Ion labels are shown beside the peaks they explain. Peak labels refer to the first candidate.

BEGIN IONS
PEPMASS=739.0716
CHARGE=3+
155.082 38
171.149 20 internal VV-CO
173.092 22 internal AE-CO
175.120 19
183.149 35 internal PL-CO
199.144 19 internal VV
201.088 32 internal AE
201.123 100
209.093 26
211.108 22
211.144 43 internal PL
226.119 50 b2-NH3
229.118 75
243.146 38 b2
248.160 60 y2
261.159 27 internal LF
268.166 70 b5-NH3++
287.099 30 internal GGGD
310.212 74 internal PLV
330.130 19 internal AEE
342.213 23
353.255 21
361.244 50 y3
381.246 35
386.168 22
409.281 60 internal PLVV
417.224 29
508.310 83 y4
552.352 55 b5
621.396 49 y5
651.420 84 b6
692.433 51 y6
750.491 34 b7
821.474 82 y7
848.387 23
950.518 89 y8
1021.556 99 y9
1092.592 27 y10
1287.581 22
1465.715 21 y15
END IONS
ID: NKPLVVVGGGDSAAEEALFLTK
Estimated confidence: 99%
Also possible: -
Modifications: none
Calculated mass: 2214.1896 Da

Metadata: The sample analysed here came from Verticillium dahliae JR2. Peptides were generated by digestion with trypsin. Tandem mass spectra were obtained on Q Exactive HF. Fragment m/z values are singly charged equivalents where a charge could be assigned, and as recorded otherwise.